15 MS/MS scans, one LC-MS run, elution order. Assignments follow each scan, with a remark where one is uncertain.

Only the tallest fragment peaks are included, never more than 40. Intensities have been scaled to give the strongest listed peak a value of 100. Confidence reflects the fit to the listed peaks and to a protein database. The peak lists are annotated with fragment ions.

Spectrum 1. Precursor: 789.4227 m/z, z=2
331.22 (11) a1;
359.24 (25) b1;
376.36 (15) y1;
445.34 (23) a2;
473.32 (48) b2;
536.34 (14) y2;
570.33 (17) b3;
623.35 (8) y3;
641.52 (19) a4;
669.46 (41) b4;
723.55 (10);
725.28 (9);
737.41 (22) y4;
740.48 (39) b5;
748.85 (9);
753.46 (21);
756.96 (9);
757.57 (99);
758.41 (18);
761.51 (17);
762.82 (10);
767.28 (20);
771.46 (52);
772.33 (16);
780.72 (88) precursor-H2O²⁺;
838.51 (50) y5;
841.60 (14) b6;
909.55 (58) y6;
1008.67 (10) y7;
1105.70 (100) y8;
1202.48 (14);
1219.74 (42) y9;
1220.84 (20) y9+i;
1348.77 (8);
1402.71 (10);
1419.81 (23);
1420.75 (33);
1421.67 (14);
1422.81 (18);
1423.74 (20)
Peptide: (+229.16)-ENPVATNSC(+57.02)K(+229.16) [0.99]
Measured neutral mass: 1576.831 Da

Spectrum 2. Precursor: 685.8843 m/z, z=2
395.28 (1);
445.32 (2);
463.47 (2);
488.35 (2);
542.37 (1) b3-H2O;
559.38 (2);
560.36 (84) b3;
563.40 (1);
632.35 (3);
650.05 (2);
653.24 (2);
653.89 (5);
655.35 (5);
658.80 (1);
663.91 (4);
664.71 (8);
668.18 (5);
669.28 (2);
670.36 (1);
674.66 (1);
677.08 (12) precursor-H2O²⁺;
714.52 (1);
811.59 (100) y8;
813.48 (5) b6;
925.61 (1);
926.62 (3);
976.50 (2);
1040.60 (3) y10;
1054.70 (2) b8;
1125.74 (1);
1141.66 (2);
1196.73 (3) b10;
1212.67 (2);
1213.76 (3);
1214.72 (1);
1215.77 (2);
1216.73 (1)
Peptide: (+229.16)-TNDPGVLQAAR [0.99]
Measured neutral mass: 1369.754 Da

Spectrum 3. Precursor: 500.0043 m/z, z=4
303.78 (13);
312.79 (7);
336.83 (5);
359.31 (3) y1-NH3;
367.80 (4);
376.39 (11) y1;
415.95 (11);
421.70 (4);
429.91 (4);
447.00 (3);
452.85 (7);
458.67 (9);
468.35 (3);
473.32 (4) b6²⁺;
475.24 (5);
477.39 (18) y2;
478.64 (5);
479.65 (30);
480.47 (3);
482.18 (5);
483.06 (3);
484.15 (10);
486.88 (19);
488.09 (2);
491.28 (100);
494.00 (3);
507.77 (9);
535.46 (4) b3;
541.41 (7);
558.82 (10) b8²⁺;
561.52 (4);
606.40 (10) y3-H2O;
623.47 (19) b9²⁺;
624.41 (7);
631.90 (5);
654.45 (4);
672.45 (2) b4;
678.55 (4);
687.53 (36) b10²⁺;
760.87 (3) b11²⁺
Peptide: (+229.16)-GTFHWSGNEQM(+15.99)TK(+229.16) [0.99]
Measured neutral mass: 1995.988 Da

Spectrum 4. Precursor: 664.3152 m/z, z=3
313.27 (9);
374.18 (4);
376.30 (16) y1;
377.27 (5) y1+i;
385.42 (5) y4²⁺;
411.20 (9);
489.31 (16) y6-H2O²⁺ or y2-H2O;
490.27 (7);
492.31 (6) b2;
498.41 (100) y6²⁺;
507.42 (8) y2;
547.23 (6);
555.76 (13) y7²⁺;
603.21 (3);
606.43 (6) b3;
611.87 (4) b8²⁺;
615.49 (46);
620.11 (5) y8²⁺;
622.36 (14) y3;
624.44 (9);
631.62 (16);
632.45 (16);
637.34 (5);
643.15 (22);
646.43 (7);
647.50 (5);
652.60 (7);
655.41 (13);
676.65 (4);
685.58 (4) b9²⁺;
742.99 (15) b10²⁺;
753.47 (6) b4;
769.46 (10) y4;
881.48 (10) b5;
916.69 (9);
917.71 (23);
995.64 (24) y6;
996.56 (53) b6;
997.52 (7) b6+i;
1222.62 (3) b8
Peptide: (+229.16)-YVNM(+15.99)QDPEM(+15.99)DMK(+229.16) [0.99]
Measured neutral mass: 1989.924 Da

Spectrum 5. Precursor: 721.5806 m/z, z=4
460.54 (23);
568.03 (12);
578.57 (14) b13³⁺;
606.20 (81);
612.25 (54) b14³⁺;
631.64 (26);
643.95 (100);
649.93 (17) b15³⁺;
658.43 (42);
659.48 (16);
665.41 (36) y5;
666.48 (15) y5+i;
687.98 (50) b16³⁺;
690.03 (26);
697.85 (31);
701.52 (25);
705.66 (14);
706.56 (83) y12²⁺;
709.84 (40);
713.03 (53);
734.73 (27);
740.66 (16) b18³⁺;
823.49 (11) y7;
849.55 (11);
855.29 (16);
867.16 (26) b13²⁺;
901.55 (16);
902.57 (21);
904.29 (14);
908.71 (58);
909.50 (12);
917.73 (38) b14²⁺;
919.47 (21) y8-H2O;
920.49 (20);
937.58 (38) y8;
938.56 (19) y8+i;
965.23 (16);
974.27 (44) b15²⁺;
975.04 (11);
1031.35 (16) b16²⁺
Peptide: (+229.16)-VQHC(+57.02)HYC(+57.02)GGSGMETINTGPFVM(+15.99)R [0.90]
Measured neutral mass: 2882.293 Da

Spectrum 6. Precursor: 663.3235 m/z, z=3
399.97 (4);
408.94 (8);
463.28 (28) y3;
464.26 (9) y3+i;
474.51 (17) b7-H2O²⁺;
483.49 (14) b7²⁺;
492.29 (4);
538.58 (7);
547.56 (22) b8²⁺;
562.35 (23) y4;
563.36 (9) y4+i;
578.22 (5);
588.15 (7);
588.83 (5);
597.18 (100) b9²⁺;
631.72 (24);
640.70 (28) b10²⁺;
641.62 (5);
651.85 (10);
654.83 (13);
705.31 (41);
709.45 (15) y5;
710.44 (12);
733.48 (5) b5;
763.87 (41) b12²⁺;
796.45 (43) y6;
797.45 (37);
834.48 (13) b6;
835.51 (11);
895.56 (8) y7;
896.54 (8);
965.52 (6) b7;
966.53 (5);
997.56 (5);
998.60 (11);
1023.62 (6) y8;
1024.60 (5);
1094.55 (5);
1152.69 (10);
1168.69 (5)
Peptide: (+229.16)-TSNNSTMQVSFVC(+57.02)QR [0.99]
Measured neutral mass: 1986.949 Da

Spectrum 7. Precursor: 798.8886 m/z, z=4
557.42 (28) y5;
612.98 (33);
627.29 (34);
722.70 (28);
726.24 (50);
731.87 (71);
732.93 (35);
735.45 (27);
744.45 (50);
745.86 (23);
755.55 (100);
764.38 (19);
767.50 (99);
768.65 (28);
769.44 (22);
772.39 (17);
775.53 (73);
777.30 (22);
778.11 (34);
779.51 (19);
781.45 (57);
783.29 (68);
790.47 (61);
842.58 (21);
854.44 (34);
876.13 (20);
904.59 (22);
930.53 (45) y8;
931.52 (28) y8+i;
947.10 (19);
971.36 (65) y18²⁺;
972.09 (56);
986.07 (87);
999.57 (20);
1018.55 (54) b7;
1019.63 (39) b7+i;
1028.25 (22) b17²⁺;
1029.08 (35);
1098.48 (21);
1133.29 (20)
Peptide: (+229.16)-QPEASFEPHPSVTPTGYHAPM(+15.99)EPPTSR [0.60]
Measured neutral mass: 3191.525 Da

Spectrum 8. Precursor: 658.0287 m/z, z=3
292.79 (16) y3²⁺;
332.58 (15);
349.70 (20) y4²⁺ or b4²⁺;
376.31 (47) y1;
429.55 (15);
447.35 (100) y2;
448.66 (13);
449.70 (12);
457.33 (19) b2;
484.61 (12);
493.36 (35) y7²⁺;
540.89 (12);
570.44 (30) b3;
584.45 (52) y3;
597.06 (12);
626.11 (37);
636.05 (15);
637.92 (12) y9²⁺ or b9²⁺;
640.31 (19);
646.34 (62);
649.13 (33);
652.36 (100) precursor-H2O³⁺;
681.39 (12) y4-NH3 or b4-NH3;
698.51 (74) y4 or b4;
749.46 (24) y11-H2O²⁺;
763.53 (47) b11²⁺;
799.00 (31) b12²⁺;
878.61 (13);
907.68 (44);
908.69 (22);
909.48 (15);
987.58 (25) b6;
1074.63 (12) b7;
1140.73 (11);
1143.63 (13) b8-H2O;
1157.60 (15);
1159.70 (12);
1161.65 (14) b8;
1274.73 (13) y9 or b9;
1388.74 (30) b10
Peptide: (+229.16)-NLLQC(+57.02)ESSLNHAK(+229.16) [0.99]
Measured neutral mass: 1971.064 Da

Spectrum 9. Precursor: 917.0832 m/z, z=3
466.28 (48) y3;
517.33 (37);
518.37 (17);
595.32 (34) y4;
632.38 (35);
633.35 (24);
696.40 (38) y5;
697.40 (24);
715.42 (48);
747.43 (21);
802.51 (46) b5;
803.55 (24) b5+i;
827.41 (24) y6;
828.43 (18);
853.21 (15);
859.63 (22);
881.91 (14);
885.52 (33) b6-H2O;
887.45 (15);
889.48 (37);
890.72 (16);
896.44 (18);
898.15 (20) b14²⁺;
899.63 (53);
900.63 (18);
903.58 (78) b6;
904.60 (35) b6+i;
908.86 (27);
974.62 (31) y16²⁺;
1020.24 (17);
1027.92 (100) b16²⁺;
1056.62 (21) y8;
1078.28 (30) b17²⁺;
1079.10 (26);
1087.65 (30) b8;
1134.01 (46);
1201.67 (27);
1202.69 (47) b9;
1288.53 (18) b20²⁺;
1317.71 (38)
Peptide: (+229.16)-VTQLMTPSDSC(+57.02)EDTQMTEYQR [0.90]
Measured neutral mass: 2748.228 Da

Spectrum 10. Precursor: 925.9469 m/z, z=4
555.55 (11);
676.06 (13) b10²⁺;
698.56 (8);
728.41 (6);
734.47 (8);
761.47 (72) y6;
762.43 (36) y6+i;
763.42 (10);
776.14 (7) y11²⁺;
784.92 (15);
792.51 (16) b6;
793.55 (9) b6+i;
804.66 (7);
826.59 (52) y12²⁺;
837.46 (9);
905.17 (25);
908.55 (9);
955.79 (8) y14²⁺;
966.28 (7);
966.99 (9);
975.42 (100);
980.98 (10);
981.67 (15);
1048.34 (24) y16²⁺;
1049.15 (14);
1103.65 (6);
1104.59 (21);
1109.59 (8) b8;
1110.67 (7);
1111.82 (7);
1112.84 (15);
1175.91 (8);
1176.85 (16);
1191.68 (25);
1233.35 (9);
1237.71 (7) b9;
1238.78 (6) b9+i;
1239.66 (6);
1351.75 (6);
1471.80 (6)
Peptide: (+229.16)-GGVYADMWQLQQGQEETSEDTK(+229.16)PQTMER [0.90]
Measured neutral mass: 3699.758 Da

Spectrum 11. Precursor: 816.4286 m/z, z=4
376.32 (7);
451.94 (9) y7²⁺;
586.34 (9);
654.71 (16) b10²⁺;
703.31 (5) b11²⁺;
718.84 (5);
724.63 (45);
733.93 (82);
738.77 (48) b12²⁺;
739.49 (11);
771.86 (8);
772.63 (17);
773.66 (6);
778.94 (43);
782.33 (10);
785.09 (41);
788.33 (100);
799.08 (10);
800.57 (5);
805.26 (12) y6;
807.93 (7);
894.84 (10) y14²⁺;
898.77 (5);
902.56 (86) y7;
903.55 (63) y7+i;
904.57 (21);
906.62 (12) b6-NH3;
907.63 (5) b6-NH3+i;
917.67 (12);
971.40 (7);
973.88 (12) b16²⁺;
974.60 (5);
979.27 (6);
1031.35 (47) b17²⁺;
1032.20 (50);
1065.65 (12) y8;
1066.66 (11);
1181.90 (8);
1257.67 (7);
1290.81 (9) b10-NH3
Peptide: (+229.16)-FVRPPPSAPEPAPPYLDHYPPYLQER [0.90]
Measured neutral mass: 3261.685 Da

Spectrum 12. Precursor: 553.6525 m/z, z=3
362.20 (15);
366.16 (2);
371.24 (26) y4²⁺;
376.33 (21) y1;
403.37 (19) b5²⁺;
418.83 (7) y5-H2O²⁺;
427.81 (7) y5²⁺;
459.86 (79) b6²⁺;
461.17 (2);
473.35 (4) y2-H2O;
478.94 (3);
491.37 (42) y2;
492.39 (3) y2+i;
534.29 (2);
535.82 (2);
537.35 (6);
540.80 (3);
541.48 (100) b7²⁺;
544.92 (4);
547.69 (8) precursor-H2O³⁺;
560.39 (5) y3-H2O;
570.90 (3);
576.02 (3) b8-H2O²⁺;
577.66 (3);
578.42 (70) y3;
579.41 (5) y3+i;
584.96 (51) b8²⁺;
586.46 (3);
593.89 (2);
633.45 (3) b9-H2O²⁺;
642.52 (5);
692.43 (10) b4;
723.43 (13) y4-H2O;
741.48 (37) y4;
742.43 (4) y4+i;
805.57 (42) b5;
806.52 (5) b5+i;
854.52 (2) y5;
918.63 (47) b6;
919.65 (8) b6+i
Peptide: (+229.16)-EVYALLYSDK(+229.16) [0.99]
Measured neutral mass: 1657.936 Da

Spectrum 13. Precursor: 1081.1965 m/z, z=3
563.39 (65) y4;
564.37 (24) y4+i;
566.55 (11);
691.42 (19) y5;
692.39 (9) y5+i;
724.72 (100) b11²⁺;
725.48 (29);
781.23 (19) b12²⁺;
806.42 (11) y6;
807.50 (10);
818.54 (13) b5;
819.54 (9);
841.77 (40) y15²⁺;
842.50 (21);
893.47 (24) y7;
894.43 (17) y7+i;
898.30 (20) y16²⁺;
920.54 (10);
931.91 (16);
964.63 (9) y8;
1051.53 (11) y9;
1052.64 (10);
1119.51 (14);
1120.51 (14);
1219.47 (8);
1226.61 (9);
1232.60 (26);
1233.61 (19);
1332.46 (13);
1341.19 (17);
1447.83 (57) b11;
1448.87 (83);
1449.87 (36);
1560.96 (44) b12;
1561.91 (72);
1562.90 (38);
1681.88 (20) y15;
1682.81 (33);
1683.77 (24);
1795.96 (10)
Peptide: (+229.16)-DFLNVTTEANILPEETSSSASDQPYQR [0.90]
Measured neutral mass: 3240.568 Da

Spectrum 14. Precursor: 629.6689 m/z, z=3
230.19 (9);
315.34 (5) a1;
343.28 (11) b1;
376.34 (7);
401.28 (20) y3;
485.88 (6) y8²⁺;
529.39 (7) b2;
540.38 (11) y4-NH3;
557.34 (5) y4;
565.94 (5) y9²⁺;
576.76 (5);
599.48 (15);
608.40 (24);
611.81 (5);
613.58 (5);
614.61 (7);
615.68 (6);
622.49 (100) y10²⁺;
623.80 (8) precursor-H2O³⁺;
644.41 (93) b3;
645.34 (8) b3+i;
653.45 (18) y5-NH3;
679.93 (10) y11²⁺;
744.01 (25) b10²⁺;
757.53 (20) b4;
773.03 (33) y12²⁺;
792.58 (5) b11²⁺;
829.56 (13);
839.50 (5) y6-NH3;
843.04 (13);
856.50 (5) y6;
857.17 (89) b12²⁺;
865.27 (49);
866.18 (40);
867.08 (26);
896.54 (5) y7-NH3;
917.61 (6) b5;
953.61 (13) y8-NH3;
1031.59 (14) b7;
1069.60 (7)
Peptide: (+229.16)-LWDLC(+57.02)GGWLRPER [0.99]
Measured neutral mass: 1885.985 Da

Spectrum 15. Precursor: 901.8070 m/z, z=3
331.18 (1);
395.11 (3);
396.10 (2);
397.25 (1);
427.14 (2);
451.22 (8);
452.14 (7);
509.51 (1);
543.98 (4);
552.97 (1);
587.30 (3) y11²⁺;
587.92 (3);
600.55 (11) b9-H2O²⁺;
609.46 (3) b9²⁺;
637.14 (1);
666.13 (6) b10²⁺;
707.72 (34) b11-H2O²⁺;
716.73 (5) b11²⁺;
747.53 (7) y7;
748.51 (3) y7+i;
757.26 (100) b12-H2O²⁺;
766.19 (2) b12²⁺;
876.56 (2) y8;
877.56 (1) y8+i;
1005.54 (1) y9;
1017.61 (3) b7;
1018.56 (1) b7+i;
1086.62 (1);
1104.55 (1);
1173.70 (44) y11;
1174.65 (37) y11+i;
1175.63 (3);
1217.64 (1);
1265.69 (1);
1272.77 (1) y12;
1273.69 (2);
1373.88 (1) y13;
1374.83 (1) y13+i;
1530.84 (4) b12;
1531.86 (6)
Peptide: (+229.16)-TDSDQQISILTVPAEEPGTFAVR [0.90]
Measured neutral mass: 2702.399 Da

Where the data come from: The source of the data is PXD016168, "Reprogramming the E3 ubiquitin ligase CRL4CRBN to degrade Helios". Species of origin: Homo sapiens. Recorded for this sample: run type: fraction series; strain: Jurkat; material: cells; health: T-cell acute lymphoblastic leukemia cell line; time: 4 hours; tmt channels: vehicle (DMSO) x3, ALV1 1 µM, ALV2 1 µM; fraction: 19. The digestion used trypsin. Spectra were acquired by CID fragmentation; the instrument was Orbitrap Fusion Lumos. Fragments were measured at unit resolution, so match them within 0.5 m/z.